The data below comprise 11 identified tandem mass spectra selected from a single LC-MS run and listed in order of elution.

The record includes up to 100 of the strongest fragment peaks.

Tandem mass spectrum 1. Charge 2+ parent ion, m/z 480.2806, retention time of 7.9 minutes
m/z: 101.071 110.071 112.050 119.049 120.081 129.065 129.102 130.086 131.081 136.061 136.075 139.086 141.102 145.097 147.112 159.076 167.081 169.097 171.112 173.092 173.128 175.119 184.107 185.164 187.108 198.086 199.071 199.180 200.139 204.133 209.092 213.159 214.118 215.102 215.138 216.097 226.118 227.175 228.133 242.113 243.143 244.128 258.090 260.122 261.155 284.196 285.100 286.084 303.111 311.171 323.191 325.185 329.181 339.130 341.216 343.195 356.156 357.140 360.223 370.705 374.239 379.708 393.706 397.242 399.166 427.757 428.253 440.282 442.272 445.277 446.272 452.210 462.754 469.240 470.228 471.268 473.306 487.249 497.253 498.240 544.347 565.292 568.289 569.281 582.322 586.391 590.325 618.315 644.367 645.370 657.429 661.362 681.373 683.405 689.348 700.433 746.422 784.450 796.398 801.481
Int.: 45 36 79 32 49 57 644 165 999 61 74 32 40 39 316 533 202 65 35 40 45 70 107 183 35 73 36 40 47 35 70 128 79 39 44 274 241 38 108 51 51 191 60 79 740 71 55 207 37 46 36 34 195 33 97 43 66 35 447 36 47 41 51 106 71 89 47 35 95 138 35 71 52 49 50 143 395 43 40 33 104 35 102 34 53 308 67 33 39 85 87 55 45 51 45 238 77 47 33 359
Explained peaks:
  147.112 y1
  261.155 y2
  360.223 y3
  473.306 y4
  586.391 y5
  700.433 y6
  801.481 y7
  159.076 b2
  260.122 b3
  487.249 b5
  129.102 y1-H2O
  130.086 y1-NH3
  243.143 y2-H2O
  244.128 y2-NH3
  343.195 y3-NH3
  683.405 y6-NH3
  784.450 y7-NH3
  427.757 y8-H2O++
  428.253 y8-NH3++
  242.113 b3-H2O
  356.156 b4-H2O
  357.140 b4-NH3
  469.240 b5-H2O
  470.228 b5-NH3
  582.322 b6-H2O
  131.081 a2
  471.268 prec-H2O++
  145.097 internal AT-CO
  173.092 internal AT
  185.164 internal LV-CO
  198.086 internal TN-H2O
  199.180 internal LL-CO
  200.139 internal NL-CO
  213.159 internal LV
  214.118 internal VN
  216.097 internal TN
  227.175 internal LL
  228.133 internal NL
  311.171 internal TNL-H2O
  329.181 internal TNL
  341.216 internal NLL
  440.282 internal NLLV
Candidate peptides:
#1 SATNLLVNK, very strong
Modified residues: none; Elemental formula: C41H74N12O14; Bond coverage: 7 of 8; Protein's organism: Dictyostelium discoideum; Neutral mass: 958.547 Da

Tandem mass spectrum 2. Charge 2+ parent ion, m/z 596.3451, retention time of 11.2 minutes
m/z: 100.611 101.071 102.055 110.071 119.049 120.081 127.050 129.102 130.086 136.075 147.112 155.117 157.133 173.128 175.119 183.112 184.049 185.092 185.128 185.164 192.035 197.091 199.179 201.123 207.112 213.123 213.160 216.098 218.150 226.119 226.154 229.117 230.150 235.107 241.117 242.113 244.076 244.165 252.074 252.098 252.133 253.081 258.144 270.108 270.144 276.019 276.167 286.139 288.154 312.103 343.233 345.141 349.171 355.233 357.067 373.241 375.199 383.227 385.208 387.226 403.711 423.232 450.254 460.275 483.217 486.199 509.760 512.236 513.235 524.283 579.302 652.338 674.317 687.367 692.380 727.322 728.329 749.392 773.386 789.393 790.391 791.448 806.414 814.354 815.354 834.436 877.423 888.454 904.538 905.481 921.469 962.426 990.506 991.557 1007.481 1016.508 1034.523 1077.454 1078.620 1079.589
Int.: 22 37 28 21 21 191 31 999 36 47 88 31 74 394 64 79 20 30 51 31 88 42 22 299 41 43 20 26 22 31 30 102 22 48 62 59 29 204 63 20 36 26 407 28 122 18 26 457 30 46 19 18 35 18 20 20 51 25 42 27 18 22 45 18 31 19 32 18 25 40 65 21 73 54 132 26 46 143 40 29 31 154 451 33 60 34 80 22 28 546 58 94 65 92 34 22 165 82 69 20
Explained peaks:
  147.112 y1
  450.254 y4
  579.302 y5
  692.380 y6
  791.448 y7
  904.538 y8
  991.557 y9
  201.123 b2
  288.154 b3
  129.102 y1-H2O
  130.086 y1-NH3
  230.150 y2-H2O
  387.226 y7-H2O++
  183.112 b2-H2O
  270.144 b3-H2O
  383.227 b4-H2O
  173.128 a2
  102.055 immonium E
Candidate peptides:
#1 ISSIVIETTTK, very strong
Modified residues: none; Elemental formula: C52H94N12O19; Bond coverage: 7 of 10; Protein's organism: Dictyostelium discoideum; Neutral mass: 1190.676 Da

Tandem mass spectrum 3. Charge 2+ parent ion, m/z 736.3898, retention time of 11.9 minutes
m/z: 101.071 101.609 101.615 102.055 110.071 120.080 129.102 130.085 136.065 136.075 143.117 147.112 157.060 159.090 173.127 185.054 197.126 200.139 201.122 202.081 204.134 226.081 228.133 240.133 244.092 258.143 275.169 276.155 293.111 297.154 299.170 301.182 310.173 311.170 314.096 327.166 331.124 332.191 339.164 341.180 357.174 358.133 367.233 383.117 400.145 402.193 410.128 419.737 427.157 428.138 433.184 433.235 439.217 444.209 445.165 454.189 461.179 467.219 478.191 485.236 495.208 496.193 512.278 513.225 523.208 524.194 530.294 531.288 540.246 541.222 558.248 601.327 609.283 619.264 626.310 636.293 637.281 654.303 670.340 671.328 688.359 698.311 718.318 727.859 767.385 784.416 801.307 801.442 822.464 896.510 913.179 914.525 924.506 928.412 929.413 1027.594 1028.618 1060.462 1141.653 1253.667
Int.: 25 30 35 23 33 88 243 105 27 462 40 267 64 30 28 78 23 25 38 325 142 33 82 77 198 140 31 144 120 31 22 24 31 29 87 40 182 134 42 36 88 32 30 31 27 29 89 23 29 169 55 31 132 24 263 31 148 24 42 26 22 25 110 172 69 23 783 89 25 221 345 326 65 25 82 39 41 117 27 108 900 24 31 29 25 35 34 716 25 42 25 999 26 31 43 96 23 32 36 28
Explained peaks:
  147.112 y1
  204.134 y2
  275.169 y3
  332.191 y4
  433.235 y5
  530.294 y6
  601.327 y7
  688.359 y8
  801.442 y9
  914.525 y10
  1141.653 y12
  202.081 b2
  331.124 b3
  445.165 b4
  558.248 b5
  671.328 b6
  784.416 b7
  129.102 y1-H2O
  130.085 y1-NH3
  258.143 y3-NH3
  512.278 y6-H2O
  896.510 y10-H2O
  1253.667 y13-NH3
  185.054 b2-NH3
  314.096 b3-NH3
  427.157 b4-H2O
  428.138 b4-NH3
  541.222 b5-NH3
  654.303 b6-NH3
  767.385 b7-NH3
  173.127 internal IS-CO
  200.139 internal NI-CO
  201.122 internal IS
  226.081 internal NE-H2O
  228.133 internal NI
  244.092 internal NE
  327.166 internal APTG
  339.164 internal ENI-H2O
  357.174 internal ENI
  358.133 internal NEN
  102.055 immonium E
Candidate peptides:
#1 SNENILISAPTGAGK, very strong
Modified residues: none; Elemental formula: C62H106N18O23; Bond coverage: 13 of 14; Protein's organism: Dictyostelium discoideum; Neutral mass: 1470.765 Da

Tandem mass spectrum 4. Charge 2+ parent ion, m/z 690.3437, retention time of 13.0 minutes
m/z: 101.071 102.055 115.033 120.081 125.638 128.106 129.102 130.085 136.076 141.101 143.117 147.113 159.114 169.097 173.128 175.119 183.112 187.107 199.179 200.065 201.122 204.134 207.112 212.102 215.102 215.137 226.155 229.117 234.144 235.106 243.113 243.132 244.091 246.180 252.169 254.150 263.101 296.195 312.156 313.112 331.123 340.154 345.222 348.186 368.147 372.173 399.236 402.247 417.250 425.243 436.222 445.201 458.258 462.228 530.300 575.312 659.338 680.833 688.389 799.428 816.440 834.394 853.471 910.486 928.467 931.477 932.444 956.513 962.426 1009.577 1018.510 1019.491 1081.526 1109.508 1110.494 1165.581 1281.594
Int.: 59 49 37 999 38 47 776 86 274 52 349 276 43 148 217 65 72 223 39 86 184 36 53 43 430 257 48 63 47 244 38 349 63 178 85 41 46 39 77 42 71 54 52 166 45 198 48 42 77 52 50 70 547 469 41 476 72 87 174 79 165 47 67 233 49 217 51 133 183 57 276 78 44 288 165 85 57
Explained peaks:
  147.113 y1
  234.144 y2
  348.186 y3
  462.228 y4
  575.312 y5
  688.389 y6
  931.477 y8
  1018.510 y9
  1165.581 y10
  215.102 b2
  129.102 y1-H2O
  130.085 y1-NH3
  445.201 y4-NH3
  799.428 y7-NH3
  187.107 a2
  313.112 internal SDQ-H2O
  331.123 internal SDQ
  101.071 immonium Q
  120.081 immonium F
Candidate peptides:
#1 VDFSDQIINNSK, very strong
Modified residues: none; Elemental formula: C59H94N16O22; Bond coverage: 9 of 11; Protein's organism: Dictyostelium discoideum; Neutral mass: 1378.673 Da

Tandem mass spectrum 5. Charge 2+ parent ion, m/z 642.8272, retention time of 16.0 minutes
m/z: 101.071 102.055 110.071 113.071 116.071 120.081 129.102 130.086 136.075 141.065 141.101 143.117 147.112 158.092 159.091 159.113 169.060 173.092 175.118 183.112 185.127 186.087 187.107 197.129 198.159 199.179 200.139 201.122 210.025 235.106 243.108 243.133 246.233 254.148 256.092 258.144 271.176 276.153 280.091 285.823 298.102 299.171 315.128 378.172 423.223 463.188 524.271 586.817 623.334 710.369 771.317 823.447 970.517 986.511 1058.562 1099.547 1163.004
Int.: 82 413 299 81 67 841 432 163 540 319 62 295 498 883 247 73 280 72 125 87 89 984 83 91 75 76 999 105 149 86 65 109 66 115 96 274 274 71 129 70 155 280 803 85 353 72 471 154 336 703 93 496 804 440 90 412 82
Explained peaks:
  147.112 y1
  276.153 y2
  423.223 y3
  524.271 y4
  623.334 y5
  710.369 y6
  823.447 y7
  970.517 y8
  1099.547 y9
  186.087 b2
  315.128 b3
  129.102 y1-H2O
  130.086 y1-NH3
  258.144 y2-H2O
  169.060 b2-NH3
  298.102 b3-NH3
  158.092 a2
  159.113 internal SV-CO
  183.112 internal LS-H2O
  187.107 internal SV
  201.122 internal LS
  102.055 immonium E
  120.081 immonium F
Candidate peptides:
#1 NAEFLSVTFEK, very strong
Modified residues: none; Elemental formula: C59H89N13O19; Bond coverage: 9 of 10; Protein's organism: Dictyostelium discoideum; Neutral mass: 1283.640 Da

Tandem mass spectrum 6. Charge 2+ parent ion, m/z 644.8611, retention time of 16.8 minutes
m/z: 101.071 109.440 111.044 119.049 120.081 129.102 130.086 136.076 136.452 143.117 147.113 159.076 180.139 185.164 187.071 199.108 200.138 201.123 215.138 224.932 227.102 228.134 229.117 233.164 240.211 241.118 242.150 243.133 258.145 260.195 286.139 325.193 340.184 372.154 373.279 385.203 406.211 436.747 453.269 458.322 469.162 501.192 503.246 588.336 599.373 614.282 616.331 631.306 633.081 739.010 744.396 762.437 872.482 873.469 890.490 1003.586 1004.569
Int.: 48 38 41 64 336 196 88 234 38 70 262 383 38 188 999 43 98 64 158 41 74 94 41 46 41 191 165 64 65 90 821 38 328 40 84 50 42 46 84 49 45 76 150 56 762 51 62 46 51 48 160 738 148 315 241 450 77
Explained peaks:
  147.113 y1
  260.195 y2
  373.279 y3
  599.373 y5
  762.437 y6
  890.490 y7
  1003.586 y8
  187.071 b2
  286.139 b3
  129.102 y1-H2O
  130.086 y1-NH3
  872.482 y7-H2O
  873.469 y7-NH3
  436.747 y7-H2O++
  159.076 a2
  258.145 a3
  199.108 internal PE-CO
  215.138 internal EL-CO
  227.102 internal PE
  242.150 internal LQ
  243.133 internal EL
  340.184 internal PEL
  453.269 internal PELI
  503.246 internal YPEL
  101.071 immonium Q
  136.076 immonium Y
Candidate peptides:
#1 DAVLQYPELIK, very strong
Modified residues: none; Elemental formula: C60H97N13O18; Bond coverage: 8 of 10; Protein's organism: Dictyostelium discoideum; Neutral mass: 1287.708 Da

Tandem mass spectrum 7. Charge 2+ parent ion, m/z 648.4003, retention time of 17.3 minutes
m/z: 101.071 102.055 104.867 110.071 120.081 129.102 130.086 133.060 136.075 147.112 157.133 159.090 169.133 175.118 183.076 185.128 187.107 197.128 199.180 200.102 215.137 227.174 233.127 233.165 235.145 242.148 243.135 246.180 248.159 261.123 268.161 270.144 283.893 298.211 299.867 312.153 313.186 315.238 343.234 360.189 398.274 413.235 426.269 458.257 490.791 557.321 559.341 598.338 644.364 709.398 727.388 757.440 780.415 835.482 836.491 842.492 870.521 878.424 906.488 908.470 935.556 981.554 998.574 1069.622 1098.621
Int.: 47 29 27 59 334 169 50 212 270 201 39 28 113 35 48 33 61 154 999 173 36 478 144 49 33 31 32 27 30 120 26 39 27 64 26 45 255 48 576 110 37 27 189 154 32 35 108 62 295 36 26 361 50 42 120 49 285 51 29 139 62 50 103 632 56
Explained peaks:
  147.112 y1
  246.180 y2
  343.234 y3
  458.257 y4
  557.321 y5
  644.364 y6
  757.440 y7
  870.521 y8
  998.574 y9
  1069.622 y10
  227.174 b2
  298.211 b3
  426.269 b4
  129.102 y1-H2O
  130.086 y1-NH3
  981.554 y9-NH3
  490.791 y9-H2O++
  935.556 b9-H2O
  199.180 a2
  398.274 a4
  157.133 internal IA-CO
  169.133 internal PV-CO
  185.128 internal IA
  187.107 internal SV
  197.128 internal PV
  200.102 internal AQ
  242.148 internal QL
  312.153 internal VDP
  313.186 internal IAQ
  101.071 immonium Q
Candidate peptides:
#1 IIAQLLSVDPVK, very strong
Modified residues: none; Elemental formula: C60H106N14O17; Bond coverage: 10 of 11; Protein's organism: Dictyostelium discoideum; Neutral mass: 1294.786 Da

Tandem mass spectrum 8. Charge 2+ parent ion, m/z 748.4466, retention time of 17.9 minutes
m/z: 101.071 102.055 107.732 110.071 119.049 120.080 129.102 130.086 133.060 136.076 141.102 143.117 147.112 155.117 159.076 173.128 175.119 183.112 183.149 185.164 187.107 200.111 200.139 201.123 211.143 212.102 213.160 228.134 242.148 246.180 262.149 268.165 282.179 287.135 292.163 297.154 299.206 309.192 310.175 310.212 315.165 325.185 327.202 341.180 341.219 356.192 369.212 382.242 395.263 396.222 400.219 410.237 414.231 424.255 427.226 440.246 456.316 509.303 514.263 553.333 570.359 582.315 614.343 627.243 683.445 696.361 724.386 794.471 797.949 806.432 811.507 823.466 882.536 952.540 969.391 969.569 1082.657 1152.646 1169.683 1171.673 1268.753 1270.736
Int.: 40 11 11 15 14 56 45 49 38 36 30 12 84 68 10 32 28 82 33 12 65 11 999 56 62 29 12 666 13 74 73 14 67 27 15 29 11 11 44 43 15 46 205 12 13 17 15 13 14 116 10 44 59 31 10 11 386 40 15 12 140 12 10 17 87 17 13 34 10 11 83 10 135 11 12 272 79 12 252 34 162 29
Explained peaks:
  147.112 y1
  246.180 y2
  456.316 y4
  570.359 y5
  683.445 y6
  811.507 y7
  882.536 y8
  969.569 y9
  1082.657 y10
  1169.683 y11
  1268.753 y12
  228.134 b2
  327.202 b3
  414.231 b4
  614.343 b6
  129.102 y1-H2O
  130.086 y1-NH3
  553.333 y5-NH3
  794.471 y7-NH3
  952.540 y9-NH3
  309.192 b3-H2O
  310.175 b3-NH3
  396.222 b4-H2O
  509.303 b5-H2O
  200.139 a2
  299.206 a3
  159.076 internal SA
  173.128 internal SL-CO
  183.112 internal SL-H2O
  183.149 internal PL-CO
  185.164 internal IV-CO
  187.107 internal VS
  201.123 internal SL
  211.143 internal PL
  212.102 internal NP
  213.160 internal IV
  242.148 internal QL
  287.135 internal SAQ
  310.212 internal PLV
  325.185 internal LNP
  356.192 internal QLN
  400.219 internal LSAQ
  424.255 internal NPLV
  427.226 internal AQLN
  101.071 immonium Q
Candidate peptides:
#1 NIVSLSAQLNPLVK, very strong
Modified residues: none; Elemental formula: C67H118N18O20; Bond coverage: 11 of 13; Protein's organism: Dictyostelium discoideum; Neutral mass: 1494.879 Da

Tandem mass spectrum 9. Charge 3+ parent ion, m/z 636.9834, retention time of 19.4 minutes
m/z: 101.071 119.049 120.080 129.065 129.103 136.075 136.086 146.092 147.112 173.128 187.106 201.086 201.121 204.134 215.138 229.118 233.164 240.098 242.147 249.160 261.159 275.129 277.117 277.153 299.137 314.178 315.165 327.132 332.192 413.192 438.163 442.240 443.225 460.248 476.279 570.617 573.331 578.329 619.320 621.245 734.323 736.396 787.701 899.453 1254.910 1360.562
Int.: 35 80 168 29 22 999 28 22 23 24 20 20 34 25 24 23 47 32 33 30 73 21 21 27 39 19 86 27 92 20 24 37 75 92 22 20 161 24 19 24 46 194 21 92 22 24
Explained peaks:
  147.112 y1
  204.134 y2
  332.192 y3
  460.248 y4
  573.331 y5
  736.396 y6
  899.453 y7
  261.159 b2
  734.323 b6
  129.103 y1-H2O
  187.106 y2-NH3
  314.178 y3-H2O
  315.165 y3-NH3
  442.240 y4-H2O
  443.225 y4-NH3
  233.164 a2
  201.121 internal DL-CO
  229.118 internal DL
  242.147 internal LQ
  249.160 internal LY-CO
  277.117 internal FE
  277.153 internal LY
  299.137 internal YY-CO
  327.132 internal YY
  101.071 immonium Q
  120.080 immonium F
  136.075 immonium Y
Candidate peptides:
#1 IFEQTDLYYYLQQGK, very strong
Modified residues: none; Elemental formula: C90H129N19O27; Bond coverage: 9 of 14; Protein's organism: Dictyostelium discoideum; Neutral mass: 1907.928 Da

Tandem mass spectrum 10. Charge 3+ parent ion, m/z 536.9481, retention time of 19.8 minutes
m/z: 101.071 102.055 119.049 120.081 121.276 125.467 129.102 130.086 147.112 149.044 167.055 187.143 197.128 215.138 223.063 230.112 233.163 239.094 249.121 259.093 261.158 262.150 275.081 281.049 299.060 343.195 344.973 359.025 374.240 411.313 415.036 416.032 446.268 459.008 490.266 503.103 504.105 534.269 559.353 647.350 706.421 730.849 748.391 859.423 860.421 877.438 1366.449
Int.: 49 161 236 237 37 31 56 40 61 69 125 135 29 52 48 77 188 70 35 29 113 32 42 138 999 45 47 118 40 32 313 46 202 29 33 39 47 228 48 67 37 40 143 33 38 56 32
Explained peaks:
  147.112 y1
  374.240 y3
  534.269 y4
  647.350 y5
  748.391 y6
  877.438 y7
  261.158 b2
  490.266 b4
  129.102 y1-H2O
  130.086 y1-NH3
  859.423 y7-H2O
  860.421 y7-NH3
  233.163 a2
  343.195 internal TQL
  101.071 immonium Q
  102.055 immonium E
  120.081 immonium F
Candidate peptides:
#1 LFTQLEETLC(cam)NLK, very strong
Modified residues: carbamidomethylation on C10; Elemental formula: C71H117N17O23S; Bond coverage: 8 of 12; Protein's organism: Dictyostelium discoideum; Neutral mass: 1607.822 Da

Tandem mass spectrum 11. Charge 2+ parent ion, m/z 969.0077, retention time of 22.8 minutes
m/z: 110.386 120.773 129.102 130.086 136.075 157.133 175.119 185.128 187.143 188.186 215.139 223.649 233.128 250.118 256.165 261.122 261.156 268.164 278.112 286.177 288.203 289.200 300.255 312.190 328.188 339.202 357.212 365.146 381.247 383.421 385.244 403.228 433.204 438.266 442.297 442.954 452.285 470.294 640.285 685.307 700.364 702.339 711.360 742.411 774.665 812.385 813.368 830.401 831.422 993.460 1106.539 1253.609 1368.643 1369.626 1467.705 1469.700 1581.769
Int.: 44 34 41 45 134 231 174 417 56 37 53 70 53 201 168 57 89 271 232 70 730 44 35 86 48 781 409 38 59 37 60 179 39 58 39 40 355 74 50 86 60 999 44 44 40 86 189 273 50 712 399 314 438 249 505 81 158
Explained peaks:
  175.119 y1
  288.203 y2
  403.228 y3
  702.339 y6
  830.401 y7
  993.460 y8
  1106.539 y9
  1253.609 y10
  1368.643 y11
  1467.705 y12
  185.128 b2
  256.165 b3
  357.212 b4
  470.294 b5
  685.307 y6-NH3
  812.385 y7-H2O
  813.368 y7-NH3
  339.202 b4-H2O
  452.285 b5-H2O
  157.133 a2
  187.143 internal TI-CO
  215.139 internal TI
  268.164 internal IAT-H2O
  286.177 internal IAT
  328.188 internal IVD
  385.244 internal ATIV
  136.075 immonium Y
Candidate peptides:
#1 AIATIVDFLYQPSDDLR, very strong
Modified residues: none; Elemental formula: C88H137N21O28; Bond coverage: 13 of 16; Protein's organism: Dictyostelium discoideum; Neutral mass: 1936.001 Da

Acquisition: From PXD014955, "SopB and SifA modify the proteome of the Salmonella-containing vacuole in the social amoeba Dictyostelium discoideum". The study's record names Dictyostelium discoideum and Salmonella enterica subsp. enterica serovar Typhimurium str. 14028S. Recorded for this sample: fraction: gel slice 2. The proteins were cleaved with trypsin. Note that the data were acquired on Q Exactive with HCD fragmentation.